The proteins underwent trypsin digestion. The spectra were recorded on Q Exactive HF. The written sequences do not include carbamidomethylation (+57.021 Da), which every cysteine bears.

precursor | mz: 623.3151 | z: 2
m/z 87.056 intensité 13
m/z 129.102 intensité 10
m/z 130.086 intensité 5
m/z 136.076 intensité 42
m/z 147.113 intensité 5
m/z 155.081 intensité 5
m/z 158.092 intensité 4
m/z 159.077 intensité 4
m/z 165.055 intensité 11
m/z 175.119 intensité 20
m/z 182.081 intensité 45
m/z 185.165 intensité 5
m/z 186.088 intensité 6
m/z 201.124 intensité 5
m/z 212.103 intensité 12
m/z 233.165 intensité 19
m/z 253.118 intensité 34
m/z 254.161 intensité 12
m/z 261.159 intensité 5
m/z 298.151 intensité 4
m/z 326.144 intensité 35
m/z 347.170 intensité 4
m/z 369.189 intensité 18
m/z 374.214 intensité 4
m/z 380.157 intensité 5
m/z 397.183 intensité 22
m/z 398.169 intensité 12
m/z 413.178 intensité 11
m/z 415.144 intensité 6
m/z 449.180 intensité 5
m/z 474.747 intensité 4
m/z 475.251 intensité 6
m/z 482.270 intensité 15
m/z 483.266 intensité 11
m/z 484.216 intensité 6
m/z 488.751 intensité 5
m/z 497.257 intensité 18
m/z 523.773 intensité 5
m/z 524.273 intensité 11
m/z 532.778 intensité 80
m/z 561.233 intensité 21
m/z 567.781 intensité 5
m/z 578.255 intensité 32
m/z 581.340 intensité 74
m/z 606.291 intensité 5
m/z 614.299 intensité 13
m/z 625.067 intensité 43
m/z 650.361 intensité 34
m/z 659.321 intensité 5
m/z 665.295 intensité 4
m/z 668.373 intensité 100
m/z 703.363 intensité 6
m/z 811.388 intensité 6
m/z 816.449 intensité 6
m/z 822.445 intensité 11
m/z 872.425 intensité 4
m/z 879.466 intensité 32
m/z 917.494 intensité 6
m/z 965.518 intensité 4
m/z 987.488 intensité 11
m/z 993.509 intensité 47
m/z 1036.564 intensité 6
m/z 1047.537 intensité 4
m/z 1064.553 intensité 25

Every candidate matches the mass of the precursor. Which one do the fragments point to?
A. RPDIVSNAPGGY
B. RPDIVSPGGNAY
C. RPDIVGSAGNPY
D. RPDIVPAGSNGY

B, RPDIVSPGGNAY.

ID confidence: 0.99
Annotation: 87.056 is imm(N), 136.076 is imm(Y), 155.081 is internal PG, 158.092 is internal NA-CO, 182.081 is y1, 186.088 is internal NA, 212.103 is internal PGG, 253.118 is y2, 254.161 is b2, 326.144 is internal PGGN, 369.189 is b3, 374.214 is b7-H2O²⁺, 397.183 is internal PGGNA, 482.270 is b4, 488.751 is b10-NH3²⁺, 497.257 is b10²⁺, 523.773 is b11-H2O²⁺, 532.778 is b11²⁺, 561.233 is y6-NH3, 578.255 is y6, 581.340 is b5, 650.361 is b6-H2O, 665.295 is y7, 668.373 is b6, 822.445 is b8, 879.466 is b9, 965.518 is a10, 993.509 is b10, 1064.553 is b11